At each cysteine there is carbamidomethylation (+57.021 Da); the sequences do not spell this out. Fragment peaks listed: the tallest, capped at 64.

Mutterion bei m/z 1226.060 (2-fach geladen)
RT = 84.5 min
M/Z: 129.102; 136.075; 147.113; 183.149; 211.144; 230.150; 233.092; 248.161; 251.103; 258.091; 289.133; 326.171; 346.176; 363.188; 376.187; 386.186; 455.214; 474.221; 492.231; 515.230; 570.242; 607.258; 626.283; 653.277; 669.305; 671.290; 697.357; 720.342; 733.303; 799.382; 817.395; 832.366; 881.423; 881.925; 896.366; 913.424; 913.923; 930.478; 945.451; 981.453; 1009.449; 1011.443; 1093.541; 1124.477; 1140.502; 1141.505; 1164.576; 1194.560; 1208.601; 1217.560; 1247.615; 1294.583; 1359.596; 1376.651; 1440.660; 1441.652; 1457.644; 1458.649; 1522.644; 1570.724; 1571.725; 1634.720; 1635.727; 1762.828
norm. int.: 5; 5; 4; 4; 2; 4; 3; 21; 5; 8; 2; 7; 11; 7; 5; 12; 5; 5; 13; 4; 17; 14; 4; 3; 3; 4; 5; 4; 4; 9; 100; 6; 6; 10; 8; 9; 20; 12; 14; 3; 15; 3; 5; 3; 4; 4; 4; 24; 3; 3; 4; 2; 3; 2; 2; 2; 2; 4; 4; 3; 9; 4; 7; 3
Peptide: YSLFDPCKEM[Oxidation]AYIPLDEDTK
How sure: 99%
Theoretical neutral mass: 2450.1022 Da | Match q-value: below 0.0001 | Observed mass: 2450.105 Da
Peak assignments:
* 147.113 = y1
* 248.161 = y2
* 363.188 = y3
* 492.231 = y4
* 607.258 = y5
* 720.342 = y6
* 817.395 = y7
* 930.478 = y8
* 1093.541 = y9
* 1164.576 = y10
* 1440.660 = y12
* 913.424 = y15++
* 251.103 = b2
* 626.283 = b5
* 1140.502 = b9
* 1634.720 = b13
* 129.102 = y1-H2O
* 230.150 = y2-H2O
* 474.221 = y4-H2O
* 799.382 = y7-H2O
* 1247.615 = y11-CH4SO
* 1294.583 = y11-NH3
* 1376.651 = y12-CH4SO
* 881.423 = y15-CH4SO++
* 233.092 = b2-H2O
* 346.176 = b3-H2O
* 1457.644 = b12-CH4SO
* 1570.724 = b13-CH4SO
* 913.923 = b15-H2O++
* 183.149 = IP-CO internal
* 211.144 = IP internal
* 258.091 = PC internal
* 289.133 = CK internal
* 326.171 = PLD internal
* 376.187 = LFD internal
* 386.186 = PCK internal
* 455.214 = PLDE internal
* 515.230 = PCKE internal
* 570.242 = PLDED internal
* 671.290 = PLDEDT internal
* 733.303 = PCKEM[Oxidation]A internal
* 136.075 = Imm-Y
* 881.925 = y15-CH4SO++ iso1
* 1141.505 = b9 iso1
* 1441.652 = y12 iso1
* 1458.649 = b12-CH4SO iso1

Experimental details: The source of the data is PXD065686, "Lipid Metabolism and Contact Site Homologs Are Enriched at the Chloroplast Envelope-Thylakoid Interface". The sample originates from Lathyrus oleraceus. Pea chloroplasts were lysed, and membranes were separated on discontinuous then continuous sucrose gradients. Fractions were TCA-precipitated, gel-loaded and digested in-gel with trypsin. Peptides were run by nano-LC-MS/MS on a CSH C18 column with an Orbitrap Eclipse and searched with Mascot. The protein sample was treated with trypsin for digestion. The mass spectrometer used for acquisition was Orbitrap Eclipse.